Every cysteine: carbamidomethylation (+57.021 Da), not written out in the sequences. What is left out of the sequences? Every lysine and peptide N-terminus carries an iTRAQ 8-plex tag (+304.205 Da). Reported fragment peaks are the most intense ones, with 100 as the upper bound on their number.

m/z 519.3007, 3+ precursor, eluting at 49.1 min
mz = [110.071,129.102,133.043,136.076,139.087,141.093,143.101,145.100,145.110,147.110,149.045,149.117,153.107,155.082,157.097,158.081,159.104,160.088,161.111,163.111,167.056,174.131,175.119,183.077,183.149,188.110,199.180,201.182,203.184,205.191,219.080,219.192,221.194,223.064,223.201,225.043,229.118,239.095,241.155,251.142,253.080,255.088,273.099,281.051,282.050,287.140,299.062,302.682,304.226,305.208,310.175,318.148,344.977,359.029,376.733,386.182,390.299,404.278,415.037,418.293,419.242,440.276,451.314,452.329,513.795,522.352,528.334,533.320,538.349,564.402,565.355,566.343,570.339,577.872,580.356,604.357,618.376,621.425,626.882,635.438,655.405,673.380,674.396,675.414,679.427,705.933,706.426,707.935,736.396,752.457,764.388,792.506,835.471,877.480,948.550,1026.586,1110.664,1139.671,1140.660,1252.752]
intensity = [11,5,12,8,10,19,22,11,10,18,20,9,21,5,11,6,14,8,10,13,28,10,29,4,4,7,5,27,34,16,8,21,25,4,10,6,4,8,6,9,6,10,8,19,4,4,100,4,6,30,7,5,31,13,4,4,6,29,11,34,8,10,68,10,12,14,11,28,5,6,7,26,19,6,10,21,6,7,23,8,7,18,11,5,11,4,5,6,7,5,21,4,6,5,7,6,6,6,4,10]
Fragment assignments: immonium C(cam) (133.04), b1 (404.28), y1 (451.31), b2 (533.32), y2 (566.34), b3 (604.36), y3 (679.43), a4 (736.40), b4 (764.39), y4 (792.51), b5 (877.48)
Match: VEACLLDK
Match confidence: confident
Modifications: only the fixed ones; Molecular formula: C54[13C]14H118N16[15N]2O20S; Monoisotopic mass: 1554.8901 Da; Mass error: -6.3 ppm; Share of listed intensity explained: 18%; Bonds covered: 7 of 7; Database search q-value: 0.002; Observed mass: 1554.880 Da; Stretches of unproven order: none

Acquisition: Material from Sus scrofa domesticus was analysed. The sample: run type: fraction series; strain: Duroc x Landrace x Large White crossbred; material: longissimus dorsi skeletal muscle; multiplexed diets: control (1.31% lysine), lysine deficiency (0.83% lysine), lysine rescue, pooled reference; fraction: 10. Protein digestion was performed with trypsin. Precursors were fragmented using HCD; instrument: Orbitrap Fusion.